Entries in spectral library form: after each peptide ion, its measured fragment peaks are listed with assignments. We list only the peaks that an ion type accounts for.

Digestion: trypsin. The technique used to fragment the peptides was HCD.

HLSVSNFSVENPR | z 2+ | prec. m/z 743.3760
175.12	1	y1
201.12	1	internal LS
223.15	40	a2
251.15	57	b2
255.14	3	y2-NH3
272.17	4	y2
320.17	3	b3-H2O
338.18	7	b3
369.19	2	y3-NH3
386.21	6	y3
409.25	1	a4
419.24	6	b4-H2O
437.25	3	b4
498.23	1	y4-NH3
506.27	1	b5-H2O
515.26	4	y4
524.28	2	b5
614.33	3	y5
638.33	1	b6
701.36	9	y6
734.37	15	p-H2O(2+)
785.39	3	b7
848.42	7	y7
962.47	8	y8
1031.49	1	y9-H2O
1032.48	1	y9-NH3
1049.50	29	y9
1100.53	2	b10
1148.57	17	y10
1214.58	2	b11
1217.59	5	y11-H2O
1235.60	100	y11
1330.67	2	y12-H2O
1348.68	21	y12
ID confidence: almost certain

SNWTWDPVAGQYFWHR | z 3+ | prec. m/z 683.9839
159.09	100	immonium W
169.13	22	internal PV-CO
175.12	20	y1
185.06	14	b2-NH3
186.09	8	internal GQ
197.13	16	internal PV
202.08	35	b2
260.14	15	internal WT-CO
268.17	9	internal PVA
288.13	24	internal WT
302.11	11	internal WD
312.16	9	internal DPV
312.18	20	y2
383.19	9	internal DPVA
403.16	15	internal TWD
460.21	12	y6-NH3(2+)
498.26	18	y3
630.82	82	y10(2+)
645.33	28	y4
688.33	14	y11(2+)
772.86	12	y12-NH3(2+)
781.37	9	y12(2+)
808.39	32	y5
831.90	9	y13(2+)
832.40	12	y13(2+)+i
936.45	14	y6
993.47	50	y7
1064.51	78	y8
1163.57	14	y9
1260.63	63	y10
1375.66	22	y11
ID confidence: almost certain